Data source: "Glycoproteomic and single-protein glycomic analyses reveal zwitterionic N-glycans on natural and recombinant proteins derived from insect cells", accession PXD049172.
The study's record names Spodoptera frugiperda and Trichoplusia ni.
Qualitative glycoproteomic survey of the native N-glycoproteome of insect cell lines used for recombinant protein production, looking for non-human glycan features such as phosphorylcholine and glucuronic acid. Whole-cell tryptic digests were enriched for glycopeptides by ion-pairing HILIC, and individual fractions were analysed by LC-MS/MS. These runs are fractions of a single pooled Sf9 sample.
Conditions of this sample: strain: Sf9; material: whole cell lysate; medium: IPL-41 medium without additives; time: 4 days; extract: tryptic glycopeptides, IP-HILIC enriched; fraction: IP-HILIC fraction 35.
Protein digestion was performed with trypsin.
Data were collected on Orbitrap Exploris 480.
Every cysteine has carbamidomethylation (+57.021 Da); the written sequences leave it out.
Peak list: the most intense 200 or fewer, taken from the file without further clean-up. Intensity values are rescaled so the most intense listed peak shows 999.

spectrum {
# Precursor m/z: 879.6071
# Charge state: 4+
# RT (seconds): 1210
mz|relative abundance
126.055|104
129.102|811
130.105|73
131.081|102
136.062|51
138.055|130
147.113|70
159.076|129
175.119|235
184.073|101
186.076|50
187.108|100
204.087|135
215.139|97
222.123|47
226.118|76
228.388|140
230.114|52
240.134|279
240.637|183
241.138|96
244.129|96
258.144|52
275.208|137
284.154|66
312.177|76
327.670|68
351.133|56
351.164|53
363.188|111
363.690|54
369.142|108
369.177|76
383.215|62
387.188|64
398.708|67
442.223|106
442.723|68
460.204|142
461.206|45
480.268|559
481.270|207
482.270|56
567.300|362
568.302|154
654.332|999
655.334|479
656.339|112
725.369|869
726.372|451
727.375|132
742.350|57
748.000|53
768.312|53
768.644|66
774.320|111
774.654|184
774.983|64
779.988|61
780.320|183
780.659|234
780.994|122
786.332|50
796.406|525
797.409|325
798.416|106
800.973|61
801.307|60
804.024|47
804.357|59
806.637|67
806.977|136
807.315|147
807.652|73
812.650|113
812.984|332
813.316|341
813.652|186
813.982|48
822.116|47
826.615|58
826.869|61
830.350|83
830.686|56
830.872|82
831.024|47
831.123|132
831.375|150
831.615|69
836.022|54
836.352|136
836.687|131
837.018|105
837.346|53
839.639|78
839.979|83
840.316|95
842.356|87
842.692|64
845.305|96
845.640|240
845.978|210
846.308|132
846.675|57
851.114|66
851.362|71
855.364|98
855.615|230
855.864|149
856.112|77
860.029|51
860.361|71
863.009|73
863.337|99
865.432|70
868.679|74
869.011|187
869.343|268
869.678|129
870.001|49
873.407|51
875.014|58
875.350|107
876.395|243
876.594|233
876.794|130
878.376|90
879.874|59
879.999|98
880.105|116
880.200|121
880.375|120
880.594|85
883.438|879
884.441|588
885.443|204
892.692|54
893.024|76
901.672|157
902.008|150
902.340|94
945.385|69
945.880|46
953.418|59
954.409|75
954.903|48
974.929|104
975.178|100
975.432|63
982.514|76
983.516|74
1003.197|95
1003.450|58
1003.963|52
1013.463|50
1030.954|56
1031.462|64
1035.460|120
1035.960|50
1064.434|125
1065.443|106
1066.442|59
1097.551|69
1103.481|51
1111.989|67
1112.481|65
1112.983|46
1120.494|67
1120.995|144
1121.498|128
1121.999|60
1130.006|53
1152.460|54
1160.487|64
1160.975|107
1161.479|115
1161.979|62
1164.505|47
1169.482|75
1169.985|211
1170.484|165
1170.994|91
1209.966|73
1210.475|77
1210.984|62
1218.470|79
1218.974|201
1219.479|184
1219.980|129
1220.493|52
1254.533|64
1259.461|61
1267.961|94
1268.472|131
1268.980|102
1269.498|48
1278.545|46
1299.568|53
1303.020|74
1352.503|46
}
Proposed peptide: unidentified
Precursor neutral mass: 3514.399 Da